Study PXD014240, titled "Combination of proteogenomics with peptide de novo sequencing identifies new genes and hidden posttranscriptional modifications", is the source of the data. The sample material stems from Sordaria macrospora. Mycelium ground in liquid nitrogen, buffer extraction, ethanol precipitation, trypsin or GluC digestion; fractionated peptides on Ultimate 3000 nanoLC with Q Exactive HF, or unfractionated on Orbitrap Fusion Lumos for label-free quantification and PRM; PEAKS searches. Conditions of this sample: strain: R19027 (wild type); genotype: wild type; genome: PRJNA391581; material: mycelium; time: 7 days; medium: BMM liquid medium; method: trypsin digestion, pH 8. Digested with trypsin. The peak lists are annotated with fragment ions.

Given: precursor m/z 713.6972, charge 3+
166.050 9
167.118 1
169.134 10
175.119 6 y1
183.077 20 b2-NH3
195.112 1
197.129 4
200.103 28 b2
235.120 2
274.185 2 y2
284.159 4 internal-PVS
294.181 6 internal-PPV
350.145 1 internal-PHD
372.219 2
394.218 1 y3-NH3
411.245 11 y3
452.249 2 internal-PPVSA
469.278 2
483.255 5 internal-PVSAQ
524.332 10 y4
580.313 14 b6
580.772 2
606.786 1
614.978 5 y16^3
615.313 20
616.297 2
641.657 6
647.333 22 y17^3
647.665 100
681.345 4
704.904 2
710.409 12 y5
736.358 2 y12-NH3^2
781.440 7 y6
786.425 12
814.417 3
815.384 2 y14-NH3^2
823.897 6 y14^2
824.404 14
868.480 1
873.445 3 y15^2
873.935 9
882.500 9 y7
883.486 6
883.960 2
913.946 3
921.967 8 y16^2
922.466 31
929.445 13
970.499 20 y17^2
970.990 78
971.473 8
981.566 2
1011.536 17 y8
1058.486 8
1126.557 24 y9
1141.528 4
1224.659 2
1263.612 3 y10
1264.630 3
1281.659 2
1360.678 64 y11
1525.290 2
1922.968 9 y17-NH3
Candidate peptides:
  AQPPVSAQPHDETAWIHVR, 0.99
Formula: C95H143N29O28 | Mass error: +1.9 ppm | Intensity explained: 46% | Cleavages seen: 16 of 18 | Protein: K Homology domain-containing protein (SMACR_04885, A0A8S8ZYY1) | Species: Sordaria macrospora | Observed mass: 2138.070 Da